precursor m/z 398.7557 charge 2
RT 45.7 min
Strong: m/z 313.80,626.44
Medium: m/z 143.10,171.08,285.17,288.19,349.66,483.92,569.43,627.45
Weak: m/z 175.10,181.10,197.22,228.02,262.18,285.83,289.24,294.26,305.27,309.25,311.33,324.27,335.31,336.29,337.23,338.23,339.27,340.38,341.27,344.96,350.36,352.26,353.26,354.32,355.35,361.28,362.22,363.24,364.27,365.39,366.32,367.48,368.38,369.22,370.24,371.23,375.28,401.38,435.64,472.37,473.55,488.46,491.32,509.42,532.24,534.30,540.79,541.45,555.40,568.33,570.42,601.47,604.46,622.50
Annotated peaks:
a2	143.10
b2	171.08
y1	175.10
b3	228.02
y5(2+)	285.17
y2	288.19
y6(2+)	313.80
y3	401.38
y4	472.37
y4 M+1	473.55
b6-H2O	491.32
b6	509.42
y5	569.43
y5 M+1	570.42
b7-H2O	604.46
b7	622.50
y6	626.44
y6 M+1	627.45
Best candidate: GLGPALLR
Assignment confidence: firm
Modified residues: none
Error: +0.2 ppm
Share of listed intensity explained: 70%
Protein match: Mitochondrial carrier protein (TCDM_00839, V5BVW0)
Location: 250-257
Protein's organism: Trypanosoma cruzi
Observed mass: 795.497 Da
Order not shown by the fragments: G1-L2

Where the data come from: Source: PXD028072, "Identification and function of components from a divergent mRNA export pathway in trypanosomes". Biological source: Trypanosoma cruzi Dm28c. The sample: strain: Dm28c; genotype: wild type. enzyme=trypsin. The instrument in this experiment was LTQ Orbitrap XL ETD. Low-resolution MS/MS; allow 0.5 m/z on fragment masses.